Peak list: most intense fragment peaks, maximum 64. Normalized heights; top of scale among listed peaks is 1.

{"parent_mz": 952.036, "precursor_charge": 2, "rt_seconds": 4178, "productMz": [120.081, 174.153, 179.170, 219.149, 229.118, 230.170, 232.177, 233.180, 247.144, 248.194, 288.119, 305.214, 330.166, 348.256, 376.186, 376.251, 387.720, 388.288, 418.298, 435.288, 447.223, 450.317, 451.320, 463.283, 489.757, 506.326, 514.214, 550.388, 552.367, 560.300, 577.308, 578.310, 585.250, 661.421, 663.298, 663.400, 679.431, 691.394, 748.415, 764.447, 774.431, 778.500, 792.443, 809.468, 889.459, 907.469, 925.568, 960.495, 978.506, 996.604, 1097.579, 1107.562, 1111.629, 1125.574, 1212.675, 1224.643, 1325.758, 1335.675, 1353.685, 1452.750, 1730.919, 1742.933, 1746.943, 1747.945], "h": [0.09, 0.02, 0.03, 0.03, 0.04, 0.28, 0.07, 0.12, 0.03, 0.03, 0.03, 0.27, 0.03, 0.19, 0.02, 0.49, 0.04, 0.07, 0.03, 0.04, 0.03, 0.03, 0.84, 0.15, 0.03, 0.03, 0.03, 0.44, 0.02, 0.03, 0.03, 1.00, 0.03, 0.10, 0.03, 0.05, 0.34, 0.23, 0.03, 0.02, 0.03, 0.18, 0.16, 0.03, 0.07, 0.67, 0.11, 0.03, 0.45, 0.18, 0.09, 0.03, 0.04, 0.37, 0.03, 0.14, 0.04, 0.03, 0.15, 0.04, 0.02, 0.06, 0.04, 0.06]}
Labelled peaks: 451.320 (y1 +K[+304.2071]) | 550.388 (y2 +V) | 679.431 (y3 +E) | 778.500 (y4 +V) | 925.568 (y5 +F) | 996.604 (y6 +A) | 1111.629 (y7 +D) | 1212.675 (y8 +T) | 1325.758 (y9 +L) | 376.251 (b1 +[+304.2071]-A) | 463.283 (b2 +S) | 578.310 (b3 +D) | 691.394 (b4 +L) | 792.443 (b5 +T) | 907.469 (b6 +D) | 978.506 (b7 +A) | 1125.574 (b8 +F) | 1224.643 (b9 +V) | 1353.685 (b10 +E) | 1452.750 (b11 +V) | 661.421 (y3-H2O) | 560.300 (b3-H2O) | 774.431 (b5-H2O) | 889.459 (b6-H2O) | 960.495 (b7-H2O) | 1107.562 (b8-H2O) | 1335.675 (b10-H2O) | 348.256 (a1) | 435.288 (a2) | 663.400 (a4) | 764.447 (a5) | 1097.579 (a8) | 219.149 (int(FV-CO)) | 229.118 (int(DL)) | 247.144 (int(FV)) | 288.119 (int(TDA)) | 330.166 (int(DLT)) | 376.186 (int(FVE)) | 447.223 (int(AFVE)) | 120.081 (immonium F) | 305.214 (intact tag)
Top hit: [+304.2071]-ASDLTDAFVEVK[+304.2071]
Confidence in the match: 99%
Mods: a TMTpro tag on the N-terminus and a TMTpro tag on K12; Molecular formula: C73[13C]14H141N15[15N]4O27; Theoretical neutral mass: 1902.0595 Da; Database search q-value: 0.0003; From protein: C2 calcium-dependent domain containing 5 (C2cd5, A0ABK0LND7); Protein's organism: Rattus norvegicus; Measured neutral mass: 1902.057 Da

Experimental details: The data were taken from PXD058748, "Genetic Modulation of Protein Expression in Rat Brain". Sample species: Rattus norvegicus. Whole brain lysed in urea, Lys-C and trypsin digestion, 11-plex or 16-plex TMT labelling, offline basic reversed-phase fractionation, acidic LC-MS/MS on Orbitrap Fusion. Recorded for this sample: material: whole brain. enzyme=trypsin. Precursors were fragmented using HCD; instrument: Orbitrap Fusion.